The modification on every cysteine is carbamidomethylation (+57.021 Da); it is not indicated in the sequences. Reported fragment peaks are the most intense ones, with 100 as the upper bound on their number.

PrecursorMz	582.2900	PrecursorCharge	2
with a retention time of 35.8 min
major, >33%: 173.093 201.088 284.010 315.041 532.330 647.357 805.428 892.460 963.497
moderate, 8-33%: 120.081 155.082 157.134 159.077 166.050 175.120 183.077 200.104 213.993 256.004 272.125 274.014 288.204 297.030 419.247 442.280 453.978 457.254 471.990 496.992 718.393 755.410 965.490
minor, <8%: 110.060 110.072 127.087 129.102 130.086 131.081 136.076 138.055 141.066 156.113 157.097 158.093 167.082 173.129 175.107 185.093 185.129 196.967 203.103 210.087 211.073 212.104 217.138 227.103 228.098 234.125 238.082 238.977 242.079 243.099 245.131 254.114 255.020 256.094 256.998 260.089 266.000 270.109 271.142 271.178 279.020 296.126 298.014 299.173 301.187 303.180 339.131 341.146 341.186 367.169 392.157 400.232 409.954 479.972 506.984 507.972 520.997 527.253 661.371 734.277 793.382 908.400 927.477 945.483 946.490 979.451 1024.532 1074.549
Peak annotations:
- 175.120: y1 +R
- 288.204: y2 +I
- 419.247: y3 +M
- 532.330: y4 +L
- 647.357: y5 +D
- 718.393: y6 +A
- 805.428: y7 +S
- 892.460: y8 +S
- 963.497: y9 +A
- 201.088: b2 +AQ[Deamidated]
- 272.125: b3 +A
- 158.093: y1-NH3
- 271.178: y2-NH3
- 945.483: y9-H2O
- 183.077: b2-H2O
- 254.114: b3-H2O
- 341.146: b4-H2O
- 173.093: a2
- 131.081: internal AS-CO
- 141.066: internal AS-H2O
- 159.077: internal AS
- 217.138: internal LM-CO
- 245.131: internal LM
- 946.490: y9-H2O 13C
Proposed sequence: AQ[Deamidated]ASSADLMIR, near certain, 99%
Mods: deamidation on Q2
Molecular formula: C47H82N14O18S
Calculated monoisotopic mass: 1162.5652 Da
Precursor error: +0.2 ppm
Bonds covered: 9 of 10
Organism: Homo sapiens
Order not shown by the fragments: A1-Q2

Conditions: Sample organism: Homo sapiens. Proteolysis: trypsin. Which fragmentation method? HCD.